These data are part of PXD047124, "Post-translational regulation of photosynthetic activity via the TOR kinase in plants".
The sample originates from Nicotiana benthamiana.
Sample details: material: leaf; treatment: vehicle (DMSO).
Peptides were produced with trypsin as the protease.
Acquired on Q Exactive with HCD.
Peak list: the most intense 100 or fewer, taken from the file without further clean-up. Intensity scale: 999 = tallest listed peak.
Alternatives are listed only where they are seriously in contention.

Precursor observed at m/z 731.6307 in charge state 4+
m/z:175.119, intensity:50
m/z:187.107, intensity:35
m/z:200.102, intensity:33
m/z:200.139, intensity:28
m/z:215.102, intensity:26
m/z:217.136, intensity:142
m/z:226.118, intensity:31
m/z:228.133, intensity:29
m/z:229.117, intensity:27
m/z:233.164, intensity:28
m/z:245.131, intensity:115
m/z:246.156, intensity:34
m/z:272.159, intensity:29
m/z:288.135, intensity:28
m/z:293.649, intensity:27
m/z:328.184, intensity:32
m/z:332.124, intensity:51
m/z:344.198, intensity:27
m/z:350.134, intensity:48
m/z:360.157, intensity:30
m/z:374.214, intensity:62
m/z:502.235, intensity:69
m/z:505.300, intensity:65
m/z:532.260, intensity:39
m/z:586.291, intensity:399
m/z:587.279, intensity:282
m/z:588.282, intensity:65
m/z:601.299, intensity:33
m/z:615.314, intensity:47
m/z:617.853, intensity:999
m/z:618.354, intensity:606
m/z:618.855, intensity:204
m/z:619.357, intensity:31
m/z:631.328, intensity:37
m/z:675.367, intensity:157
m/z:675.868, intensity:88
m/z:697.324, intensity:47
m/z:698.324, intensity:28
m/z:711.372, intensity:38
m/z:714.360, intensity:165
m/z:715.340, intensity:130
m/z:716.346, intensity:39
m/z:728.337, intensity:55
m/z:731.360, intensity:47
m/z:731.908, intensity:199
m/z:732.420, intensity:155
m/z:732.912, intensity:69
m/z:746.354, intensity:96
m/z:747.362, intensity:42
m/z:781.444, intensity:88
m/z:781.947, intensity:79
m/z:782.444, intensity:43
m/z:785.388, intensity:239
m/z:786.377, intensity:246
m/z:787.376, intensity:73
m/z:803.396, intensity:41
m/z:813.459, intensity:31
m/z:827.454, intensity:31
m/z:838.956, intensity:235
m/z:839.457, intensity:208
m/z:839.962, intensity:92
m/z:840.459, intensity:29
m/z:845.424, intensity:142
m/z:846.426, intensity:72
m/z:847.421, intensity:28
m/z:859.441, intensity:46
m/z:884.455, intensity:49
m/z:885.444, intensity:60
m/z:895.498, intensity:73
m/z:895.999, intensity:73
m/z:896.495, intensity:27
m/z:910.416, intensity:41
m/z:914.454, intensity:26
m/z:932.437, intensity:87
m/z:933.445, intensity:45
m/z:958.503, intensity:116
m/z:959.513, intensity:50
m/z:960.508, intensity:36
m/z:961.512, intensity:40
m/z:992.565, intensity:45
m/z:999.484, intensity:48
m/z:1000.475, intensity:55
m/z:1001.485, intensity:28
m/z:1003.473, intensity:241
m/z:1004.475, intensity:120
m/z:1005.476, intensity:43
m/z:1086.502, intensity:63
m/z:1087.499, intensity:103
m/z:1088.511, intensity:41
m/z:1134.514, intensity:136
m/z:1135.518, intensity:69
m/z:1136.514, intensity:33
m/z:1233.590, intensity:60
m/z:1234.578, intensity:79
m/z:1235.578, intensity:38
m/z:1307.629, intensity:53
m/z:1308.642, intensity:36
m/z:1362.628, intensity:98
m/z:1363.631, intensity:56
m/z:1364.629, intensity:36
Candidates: {"KSMVDELEAMLDVIDPQPGGRPISVAR": "99%"}
Molecular formula: C125H211N35O41S2; Monoisotopic mass: 2922.4943 Da; Error: -0.2 ppm; Intensity explained: 52%; Cleavages seen: 11 of 26; Neutral mass: 2922.494 Da; Order not fixed by the main ion series: K1-L7, V13-I14, P16-Q17, P18-V25
Peak assignments: 175.119 -> y1+, 187.107 -> internal SV, 215.102 -> internal VD, 226.118 -> internal PQ, 229.117 -> internal LD, 246.156 -> y2+, 328.184 -> internal LDV, 332.124 -> internal EAM, 360.157 -> internal MLD, 505.300 -> y10++, 617.853 -> y12++, 618.354 -> y12++ isotope, 618.855 -> y12++ 2nd isotope, 619.357 -> y12++ 3rd isotope, 675.367 -> y13++, 675.868 -> y13++ isotope, 781.444 -> y15++, 781.947 -> y15++ isotope, 782.444 -> y15++ 2nd isotope, 785.388 -> b7-H2O+, 803.396 -> b7+, 838.956 -> y16++, 839.457 -> y16++ isotope, 839.962 -> y16++ 2nd isotope, 840.459 -> y16++ 3rd isotope, 895.498 -> y17++, 895.999 -> y17++ isotope, 896.495 -> y17++ 2nd isotope, 932.437 -> b8+, 933.445 -> b8+ isotope, 992.565 -> y10-NH3+, 1003.473 -> b9+, 1004.475 -> b9+ isotope, 1005.476 -> b9+ 2nd isotope, 1134.514 -> b10+, 1135.518 -> b10+ isotope, 1136.514 -> b10+ 2nd isotope, 1362.628 -> b12+, 1363.631 -> b12+ isotope, 1364.629 -> b12+ 2nd isotope
Likely co-fragmented peptide: MLVGMVDVIFSDVAQPDQAR (3+), giving 245.131 -> b2+, 344.198 -> b3+, 374.214 -> y3+, 532.260 -> b5+, 586.291 -> y5+, 631.328 -> b6+, 746.354 -> b7+, 845.424 -> b8+, 884.455 -> y8+, 958.503 -> b9+, 999.484 -> y9+, 1233.590 -> y11+, 1307.629 -> b12+